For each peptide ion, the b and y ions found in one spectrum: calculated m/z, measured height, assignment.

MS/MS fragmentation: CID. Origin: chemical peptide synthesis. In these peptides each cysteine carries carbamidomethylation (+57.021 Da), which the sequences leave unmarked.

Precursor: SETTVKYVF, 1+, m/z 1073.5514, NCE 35
  419.18 : 2.0 <b4>
  518.25 : 11.0 <b5>
  556.31 : 14.0 <y4>
  646.34 : 5.0 <b6>
  655.38 : 3.0 <y5>
  756.43 : 2.0 <y6>
  809.40 : 61.0 <b7>
  857.48 : 5.0 <y7>
  908.47 : 100.0 <b8>

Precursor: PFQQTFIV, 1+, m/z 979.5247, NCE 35
  373.19 : 18.0 <b3>
  501.25 : 23.0 <b4>
  602.29 : 15.0 <b5>
  607.34 : 3.0 <y5>
  735.40 : 3.0 <y6>
  749.36 : 63.0 <b6>
  862.45 : 100.0 <b7>

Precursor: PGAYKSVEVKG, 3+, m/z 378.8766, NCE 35
  155.08 : 11.0 <b2>
  204.13 : 13.0 <y2>
  226.12 : 19.0 <b3>
  259.14 : 19.0 <b5(2+)>
  266.16 : 6.0 <y5(2+)>
  303.20 : 59.0 <y3>
  309.68 : 10.0 <y6(2+)>
  352.19 : 11.0 <b7(2+)>
  389.18 : 37.0 <b4>
  416.71 : 18.0 <b8(2+)>
  432.25 : 70.0 <y4>
  455.26 : 9.0 <y8(2+)>
  466.25 : 22.0 <b9(2+)>
  490.77 : 30.0 <y9(2+)>
  517.28 : 77.0 <b5>
  519.28 : 100.0 <y10(2+)>
  530.30 : 5.0 <b10(2+)>
  531.31 : 37.0 <y5>
  618.35 : 25.0 <y6>
  746.44 : 2.0 <y7>
  832.42 : 3.0 <b8>
  931.49 : 1.0 <b9>

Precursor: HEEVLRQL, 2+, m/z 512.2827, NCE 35
  260.16 : 2.0 <y2>
  267.11 : 42.0 <b2>
  379.23 : 3.0 <y6(2+)>
  382.71 : 9.0 <b6(2+)>
  396.15 : 10.0 <b3>
  416.26 : 15.0 <y3>
  443.75 : 2.0 <y7(2+)>
  446.74 : 35.0 <b7(2+)>
  495.22 : 24.0 <b4>
  529.35 : 18.0 <y4>
  608.30 : 6.0 <b5>
  628.41 : 27.0 <y5>
  757.46 : 100.0 <y6>
  764.40 : 10.0 <b6>
  886.50 : 57.0 <y7>
  892.46 : 1.0 <b7>

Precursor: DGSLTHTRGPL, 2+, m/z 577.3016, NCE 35
  229.15 : 9.5 <y2>
  260.09 : 10.7 <b3>
  286.18 : 6.0 <y3>
  340.70 : 9.5 <y6(2+)>
  356.67 : 3.6 <b7(2+)>
  373.17 : 4.8 <b4>
  391.22 : 9.5 <y7(2+)>
  434.72 : 7.1 <b8(2+)>
  442.28 : 14.3 <y4>
  447.76 : 10.7 <y8(2+)>
  463.23 : 11.9 <b9(2+)>
  474.22 : 9.5 <b5>
  491.28 : 16.7 <y9(2+)>
  511.75 : 58.3 <b10(2+)>
  519.79 : 100.0 <y10(2+)>
  543.32 : 32.2 <y5>
  611.28 : 7.1 <b6>
  680.38 : 44.0 <y6>
  712.33 : 13.1 <b7>
  781.43 : 36.9 <y7>
  868.43 : 8.3 <b8>
  894.52 : 7.1 <y8>
  925.45 : 8.3 <b9>
  981.55 : 1.2 <y9>
  1022.50 : 4.8 <b10>

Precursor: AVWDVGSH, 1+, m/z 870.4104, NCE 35
  243.11 : 2.0 <y2>
  300.13 : 57.0 <y3>
  357.19 : 60.0 <b3>
  399.20 : 77.0 <y4>
  472.22 : 33.0 <b4>
  514.23 : 63.0 <y5>
  571.29 : 64.0 <b5>
  628.31 : 31.0 <b6>
  700.30 : 100.0 <y6>
  715.34 : 94.0 <b7>
  799.37 : 8.0 <y7>

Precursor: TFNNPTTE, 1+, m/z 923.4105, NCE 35
  447.21 : 100.0 <y4>
  477.21 : 38.0 <b4>
  561.25 : 31.0 <y5>
  574.26 : 4.0 <b5>
  675.31 : 54.0 <b6>
  776.36 : 69.0 <b7>
  822.36 : 3.0 <y7>

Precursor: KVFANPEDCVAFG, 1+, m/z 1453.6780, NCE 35
  446.28 : 1.0 <b4>
  560.32 : 4.0 <b5>
  657.37 : 2.0 <b6>
  786.41 : 13.0 <b7>
  894.37 : 19.0 <y8>
  901.44 : 48.0 <b8>
  1008.41 : 3.0 <y9>
  1061.47 : 12.0 <b9>
  1160.54 : 61.0 <b10>
  1226.51 : 2.0 <y11>
  1231.58 : 57.0 <b11>
  1325.58 : 1.0 <y12>
  1378.65 : 100.0 <b12>

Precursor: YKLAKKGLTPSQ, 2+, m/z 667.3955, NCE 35
  234.11 : 10.0 <y2>
  292.17 : 25.0 <b2>
  331.16 : 54.0 <y3>
  405.25 : 16.0 <b3>
  432.21 : 20.0 <y4>
  451.79 : 3.0 <b8(2+)>
  465.27 : 3.0 <y9(2+)>
  476.29 : 19.0 <b4>
  502.32 : 4.0 <b9(2+)>
  521.82 : 25.0 <y10(2+)>
  545.29 : 2.0 <y5>
  550.84 : 4.0 <b10(2+)>
  585.86 : 33.0 <y11(2+)>
  594.36 : 67.0 <b11(2+)>
  602.31 : 15.0 <y6>
  604.38 : 28.0 <b5>
  730.41 : 37.0 <y7>
  732.48 : 17.0 <b6>
  789.50 : 5.0 <b7>
  858.50 : 37.0 <y8>
  902.58 : 34.0 <b8>
  929.54 : 46.0 <y9>
  1003.63 : 100.0 <b9>
  1042.63 : 77.0 <y10>
  1170.72 : 3.0 <y11>
  1187.71 : 10.0 <b11>